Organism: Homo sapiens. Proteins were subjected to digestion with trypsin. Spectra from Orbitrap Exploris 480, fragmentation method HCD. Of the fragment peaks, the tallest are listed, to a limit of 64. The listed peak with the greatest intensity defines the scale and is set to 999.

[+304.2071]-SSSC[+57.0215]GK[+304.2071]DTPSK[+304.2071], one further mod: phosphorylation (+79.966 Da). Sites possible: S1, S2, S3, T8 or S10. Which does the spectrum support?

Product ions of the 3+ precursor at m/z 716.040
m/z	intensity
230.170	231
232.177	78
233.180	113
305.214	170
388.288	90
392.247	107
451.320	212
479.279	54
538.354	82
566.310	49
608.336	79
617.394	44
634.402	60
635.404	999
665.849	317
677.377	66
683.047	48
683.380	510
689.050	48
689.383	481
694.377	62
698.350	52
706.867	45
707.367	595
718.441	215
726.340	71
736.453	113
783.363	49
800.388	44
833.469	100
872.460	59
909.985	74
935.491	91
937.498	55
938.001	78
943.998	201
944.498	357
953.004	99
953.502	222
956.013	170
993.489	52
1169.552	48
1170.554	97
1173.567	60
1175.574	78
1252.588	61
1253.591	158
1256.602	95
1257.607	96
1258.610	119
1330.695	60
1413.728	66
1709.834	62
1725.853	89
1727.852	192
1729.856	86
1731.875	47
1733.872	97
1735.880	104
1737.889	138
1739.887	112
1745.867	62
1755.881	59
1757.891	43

T8 is the modified position, so the peptide reads [+304.2071]-SSSC[+57.0215]GK[+304.2071]DT[+79.9663]PSK[+304.2071]. There is a fit between y2 at 538.354 and y3 at 635.404 and T8, and none between y2 at 538.354 and y3 at 635.404 and S10. Ion evidence (b6++ at 608.336, b7++ at 665.849 and b4 at 726.340) fits T8, not S3. Localization to T8 is in line with b6++ at 608.336, b7++ at 665.849 and b4 at 726.340; localization to S2 is not.

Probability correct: 99%
Fragment annotation: 635.404 y3, 707.367 b8-H3PO4++, 683.380 precursor-H3PO4+++, 665.849 b7++, 718.441 y4-H3PO4, 451.320 y1, 305.214 intact tag, 392.247 b1, 833.469 y5-H3PO4, 538.354 y2, 608.336 b6++, 726.340 b4, 1413.728 b8-H3PO4, 1330.695 b7, 479.279 b2, 698.350 a4, 783.363 b5, 566.310 b3, 617.394 y3-H2O